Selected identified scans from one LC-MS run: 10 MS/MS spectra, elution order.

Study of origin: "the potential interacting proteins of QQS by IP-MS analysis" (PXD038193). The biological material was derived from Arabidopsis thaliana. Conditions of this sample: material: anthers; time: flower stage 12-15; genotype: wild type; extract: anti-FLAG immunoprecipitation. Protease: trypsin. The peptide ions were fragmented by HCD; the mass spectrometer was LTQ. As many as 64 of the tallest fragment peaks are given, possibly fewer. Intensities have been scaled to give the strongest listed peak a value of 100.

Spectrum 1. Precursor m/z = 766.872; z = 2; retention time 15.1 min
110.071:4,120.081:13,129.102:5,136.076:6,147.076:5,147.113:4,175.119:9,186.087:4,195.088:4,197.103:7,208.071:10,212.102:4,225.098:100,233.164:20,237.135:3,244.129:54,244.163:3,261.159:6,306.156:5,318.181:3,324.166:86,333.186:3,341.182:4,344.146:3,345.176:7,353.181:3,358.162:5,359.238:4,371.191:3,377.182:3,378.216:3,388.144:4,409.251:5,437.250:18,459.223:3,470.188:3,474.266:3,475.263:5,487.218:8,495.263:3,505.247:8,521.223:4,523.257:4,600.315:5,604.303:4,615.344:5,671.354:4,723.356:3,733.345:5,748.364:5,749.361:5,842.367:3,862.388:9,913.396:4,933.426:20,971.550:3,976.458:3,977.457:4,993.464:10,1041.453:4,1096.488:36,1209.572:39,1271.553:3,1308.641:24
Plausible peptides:
  SHVIYAEEEAAGTR [99%]
Elemental formula: C65H101N19O24; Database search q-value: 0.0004; Order not shown by the fragments: G12-T13
Identified fragments: b2 (225.10), b3 (324.17), y11 (1209.57), y10 (1096.49), y12 (1308.64), y9 (933.43), b4 (437.25), y8 (862.39), y1 (175.12), a2 (197.10), imm Y (136.08), b5 (600.32), y7 (733.35), b3-H2O (306.16), y5 (475.26), imm H (110.07), y6 (604.30), b6 (671.35), int(HV) (237.14), y3 (333.19), y13^2 (723.36)

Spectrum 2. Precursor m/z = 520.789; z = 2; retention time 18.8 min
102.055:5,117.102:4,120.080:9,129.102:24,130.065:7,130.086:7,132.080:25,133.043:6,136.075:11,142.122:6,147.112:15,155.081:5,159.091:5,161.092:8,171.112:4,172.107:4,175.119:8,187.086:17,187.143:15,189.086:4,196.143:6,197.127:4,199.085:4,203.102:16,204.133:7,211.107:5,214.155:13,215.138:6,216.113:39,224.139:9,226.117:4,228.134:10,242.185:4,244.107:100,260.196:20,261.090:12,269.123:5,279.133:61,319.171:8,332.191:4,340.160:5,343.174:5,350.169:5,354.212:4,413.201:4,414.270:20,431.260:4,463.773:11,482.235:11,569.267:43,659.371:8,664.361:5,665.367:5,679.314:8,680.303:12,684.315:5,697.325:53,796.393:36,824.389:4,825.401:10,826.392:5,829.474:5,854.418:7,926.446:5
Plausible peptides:
  GGPGLEVVQGK [90%]
Elemental formula: C45H77N13O15; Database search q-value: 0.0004; Order not shown by the fragments: G1-P3, E6-V7
Identified fragments: y1-H2O (129.10), y1 (147.11), y6 (659.37), y2 (204.13), y1-NH3 (130.09), y8 (829.47), b4 (269.12), imm E (102.06), y4 (431.26), y3 (332.19)

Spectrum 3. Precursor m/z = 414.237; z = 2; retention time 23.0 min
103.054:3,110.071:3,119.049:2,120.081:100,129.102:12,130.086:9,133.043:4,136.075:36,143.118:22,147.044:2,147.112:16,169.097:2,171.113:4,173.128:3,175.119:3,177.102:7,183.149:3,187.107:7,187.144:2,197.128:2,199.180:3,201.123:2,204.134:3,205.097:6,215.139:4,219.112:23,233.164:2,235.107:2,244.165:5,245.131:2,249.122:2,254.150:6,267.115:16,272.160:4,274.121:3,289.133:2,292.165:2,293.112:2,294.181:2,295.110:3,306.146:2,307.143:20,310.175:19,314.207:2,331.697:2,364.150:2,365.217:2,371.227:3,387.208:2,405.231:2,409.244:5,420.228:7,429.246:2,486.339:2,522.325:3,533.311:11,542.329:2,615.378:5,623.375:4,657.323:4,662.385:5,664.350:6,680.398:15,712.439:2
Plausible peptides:
  FGTLVYK [99%]
Elemental formula: C41H62N8O10; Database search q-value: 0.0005; Order not shown by the fragments: none
Identified fragments: imm F (120.08), imm Y (136.08), y2 (310.18), y1 (147.11), y6 (680.40), y1-H2O (129.10), y1-NH3 (130.09), a2 (177.10), b2 (205.10), int(GTL-H2O) (254.15), y3 (409.24), y6-H2O (662.39), int(GTL) (272.16), y5 (623.38), int(TL) (215.14), y4 (522.33), int(GTLV) (371.23), int(TL-CO) (187.14), int(TL-H2O) (197.13), y6-H2O^2 (331.70), int(TLV) (314.21), y2-H2O (292.17), p-H2O^2 (405.23), b3 (306.15)

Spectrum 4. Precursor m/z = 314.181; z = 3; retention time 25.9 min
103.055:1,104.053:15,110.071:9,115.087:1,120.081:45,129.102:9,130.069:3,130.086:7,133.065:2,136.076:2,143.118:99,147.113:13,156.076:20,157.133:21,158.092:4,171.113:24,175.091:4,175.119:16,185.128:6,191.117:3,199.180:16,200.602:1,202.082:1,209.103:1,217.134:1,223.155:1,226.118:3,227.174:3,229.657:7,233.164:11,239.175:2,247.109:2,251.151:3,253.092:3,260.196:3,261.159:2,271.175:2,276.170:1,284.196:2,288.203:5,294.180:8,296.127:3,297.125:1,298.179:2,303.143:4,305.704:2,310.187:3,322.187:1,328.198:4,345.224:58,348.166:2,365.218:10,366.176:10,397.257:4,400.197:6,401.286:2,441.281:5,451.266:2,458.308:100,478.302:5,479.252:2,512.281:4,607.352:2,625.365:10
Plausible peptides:
  MAILDHIK [90%]
Elemental formula: C42H73N11O11S; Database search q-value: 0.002; Order not shown by the fragments: M1-I3
Identified fragments: imm M (104.05), y1 (147.11), y5 (625.37), y1-H2O (129.10), imm H (110.07), y1-NH3 (130.09), y3 (397.26), a2 (175.09), y4 (512.28), y2 (260.20), y5-H2O (607.35)

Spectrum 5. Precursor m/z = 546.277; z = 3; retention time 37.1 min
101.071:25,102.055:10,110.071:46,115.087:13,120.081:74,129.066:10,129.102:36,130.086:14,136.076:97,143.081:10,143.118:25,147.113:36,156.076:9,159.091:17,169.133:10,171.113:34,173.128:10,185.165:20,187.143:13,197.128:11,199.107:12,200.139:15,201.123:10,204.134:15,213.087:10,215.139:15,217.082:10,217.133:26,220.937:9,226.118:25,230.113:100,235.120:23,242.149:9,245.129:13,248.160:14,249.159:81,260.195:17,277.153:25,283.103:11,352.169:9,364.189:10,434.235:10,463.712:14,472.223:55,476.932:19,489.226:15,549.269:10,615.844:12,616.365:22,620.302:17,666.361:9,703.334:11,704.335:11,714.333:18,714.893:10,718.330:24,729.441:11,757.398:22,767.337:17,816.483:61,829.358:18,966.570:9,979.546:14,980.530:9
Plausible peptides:
  GAPHPPSLLM[Oxidation]ADTWK [99%]
Elemental formula: C74H113N19O21S; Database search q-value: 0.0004; Order not shown by the fragments: G1-A2, H4-L8, T13-W14
Identified fragments: imm H (110.07), y1 (147.11), y1-H2O (129.10), a2 (101.07), b3 (226.12), b8 (757.40), y5 (620.30), imm W (159.09), y6 (767.34), y1-NH3 (130.09), y3 (434.24), b2 (129.07), y4 (549.27)

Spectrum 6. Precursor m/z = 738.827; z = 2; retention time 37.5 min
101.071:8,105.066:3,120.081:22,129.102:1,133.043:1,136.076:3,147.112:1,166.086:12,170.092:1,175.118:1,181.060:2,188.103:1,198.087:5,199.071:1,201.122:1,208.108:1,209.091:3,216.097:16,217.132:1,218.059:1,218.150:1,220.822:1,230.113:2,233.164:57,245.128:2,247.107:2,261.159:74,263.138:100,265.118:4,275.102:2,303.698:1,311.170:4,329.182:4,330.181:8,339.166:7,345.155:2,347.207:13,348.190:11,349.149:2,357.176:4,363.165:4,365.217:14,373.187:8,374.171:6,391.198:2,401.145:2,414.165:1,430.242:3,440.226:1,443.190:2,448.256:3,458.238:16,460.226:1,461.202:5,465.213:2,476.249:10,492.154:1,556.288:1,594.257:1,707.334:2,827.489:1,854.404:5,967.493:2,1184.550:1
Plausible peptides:
  EYGC[Carbamidomethyl]LFLEC[Carbamidomethyl]SAK [90%]
Elemental formula: C64H97N15O21S2; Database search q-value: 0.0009; Order not shown by the fragments: E1-Y2, G3-C4, C9-S10
Identified fragments: imm F (120.08), y7 (854.40), a2 (265.12), imm Y (136.08), y6 (707.33), b2-H2O (275.10), y4 (465.21), y8 (967.49), y10 (1184.55), y2-NH3 (201.12), y5 (594.26), b4-H2O (492.15), imm C(cam) (133.04), y1-H2O (129.10), y1 (147.11), y2 (218.15)

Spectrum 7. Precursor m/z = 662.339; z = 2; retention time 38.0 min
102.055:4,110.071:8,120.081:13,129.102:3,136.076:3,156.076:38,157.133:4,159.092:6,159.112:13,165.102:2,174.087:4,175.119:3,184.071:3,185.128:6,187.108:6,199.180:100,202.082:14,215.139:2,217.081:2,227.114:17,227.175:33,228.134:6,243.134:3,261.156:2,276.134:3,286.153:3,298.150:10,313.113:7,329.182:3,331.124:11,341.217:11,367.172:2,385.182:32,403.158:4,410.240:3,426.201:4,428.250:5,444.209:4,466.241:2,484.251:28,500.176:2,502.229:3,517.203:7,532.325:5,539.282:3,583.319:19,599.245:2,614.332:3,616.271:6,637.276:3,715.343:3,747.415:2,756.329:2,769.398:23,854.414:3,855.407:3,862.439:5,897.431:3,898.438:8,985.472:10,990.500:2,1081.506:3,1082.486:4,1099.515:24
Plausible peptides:
  IALEFISSSDNK [90%]
Elemental formula: C58H94N14O21; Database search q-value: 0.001; Order not shown by the fragments: I1-A2, L3-E4, F5-I6, S7-D10, N11-K12
Identified fragments: imm F (120.08), b2 (185.13), a2 (157.13), imm E (102.06), y6 (637.28), y1-H2O (129.10), y8 (897.43), y7-NH3^2 (367.17), y2 (261.16)

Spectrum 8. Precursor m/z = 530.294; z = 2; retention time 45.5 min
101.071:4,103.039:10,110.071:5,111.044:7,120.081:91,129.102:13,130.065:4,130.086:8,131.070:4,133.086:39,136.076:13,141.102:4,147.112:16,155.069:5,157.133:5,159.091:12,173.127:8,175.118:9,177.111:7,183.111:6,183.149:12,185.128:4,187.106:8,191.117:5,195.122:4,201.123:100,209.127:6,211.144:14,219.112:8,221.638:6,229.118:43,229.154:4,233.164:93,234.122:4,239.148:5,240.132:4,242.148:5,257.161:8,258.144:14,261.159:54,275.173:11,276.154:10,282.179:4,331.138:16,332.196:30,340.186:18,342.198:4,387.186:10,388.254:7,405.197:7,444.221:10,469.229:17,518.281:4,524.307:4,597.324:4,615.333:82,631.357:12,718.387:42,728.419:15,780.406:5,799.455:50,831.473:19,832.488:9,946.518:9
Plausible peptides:
  DLISGWIQK [99%]
Elemental formula: C49H78N12O14; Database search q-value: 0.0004; Order not shown by the fragments: D1-L2, G5-W6
Identified fragments: a2 (201.12), b2 (229.12), y6 (718.39), y7 (831.47), y1 (147.11), int(SGW) (331.14), y2-NH3 (258.14), y1-H2O (129.10), imm W (159.09), y5 (631.36), y2 (275.17), int(ISGW) (444.22), y2-H2O (257.16), y1-NH3 (130.09), y3 (388.25), b3 (342.20), imm Q (101.07)
Likely co-fragmented peptide: LFALPLEEK (2+, m/z 530.31): b2 (261.16), y2 (276.15), b3 (332.20), y3 (405.20), y4 (518.28), y5 (615.33), y6 (728.42), y7 (799.46), y8 (946.52)

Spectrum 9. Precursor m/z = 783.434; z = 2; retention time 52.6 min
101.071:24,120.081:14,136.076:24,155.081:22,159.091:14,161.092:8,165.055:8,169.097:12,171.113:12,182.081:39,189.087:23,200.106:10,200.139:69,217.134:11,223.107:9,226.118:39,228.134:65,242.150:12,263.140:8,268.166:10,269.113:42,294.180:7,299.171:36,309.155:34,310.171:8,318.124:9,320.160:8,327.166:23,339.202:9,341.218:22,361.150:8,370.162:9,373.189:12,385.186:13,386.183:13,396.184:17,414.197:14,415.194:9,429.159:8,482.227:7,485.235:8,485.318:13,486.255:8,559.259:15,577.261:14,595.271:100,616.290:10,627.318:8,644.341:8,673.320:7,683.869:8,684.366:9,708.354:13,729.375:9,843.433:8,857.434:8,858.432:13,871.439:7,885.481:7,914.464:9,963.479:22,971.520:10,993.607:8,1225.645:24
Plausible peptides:
  NILPTLAAVEAYYK [90%]
Elemental formula: C74H116N16O21; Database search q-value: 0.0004; Order not shown by the fragments: N1-I2, P4-L6, A8-V9, E10-Y12, Y13-K14
Identified fragments: a2 (200.14), b2 (228.13), y11 (1225.65), imm Y (136.08), b3 (341.22), int(AAV) (242.15), y8 (914.46), y7 (843.43), y2 (310.17), y5 (673.32)

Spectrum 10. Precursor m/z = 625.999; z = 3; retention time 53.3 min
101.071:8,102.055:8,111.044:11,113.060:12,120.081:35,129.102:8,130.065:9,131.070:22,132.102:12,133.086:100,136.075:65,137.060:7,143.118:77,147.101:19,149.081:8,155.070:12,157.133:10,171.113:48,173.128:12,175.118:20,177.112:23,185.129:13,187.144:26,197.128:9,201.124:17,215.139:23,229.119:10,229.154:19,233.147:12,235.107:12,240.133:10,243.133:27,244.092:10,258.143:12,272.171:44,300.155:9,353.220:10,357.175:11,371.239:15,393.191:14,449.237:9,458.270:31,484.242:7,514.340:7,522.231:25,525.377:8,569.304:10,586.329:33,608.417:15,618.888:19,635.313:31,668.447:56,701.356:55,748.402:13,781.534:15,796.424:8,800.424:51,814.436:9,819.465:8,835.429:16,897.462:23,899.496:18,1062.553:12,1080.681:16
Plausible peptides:
  GLSLTEAAAYVVDQSVPR [99%]
Elemental formula: C82H134N22O28; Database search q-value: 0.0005; Order not shown by the fragments: G1-L2, L4-A9
Identified fragments: a2 (143.12), imm Y (136.08), y6 (701.36), y7 (800.42), b2 (171.11), y2 (272.17), y5 (586.33), y4 (458.27), y1 (175.12), y8 (899.50), y3 (371.24), b3 (258.14), y9 (1062.55), b3-H2O (240.13), b4-H2O (353.22), y5-NH3 (569.30), b9 (814.44), b9-H2O (796.42), imm E (102.06), imm Q (101.07)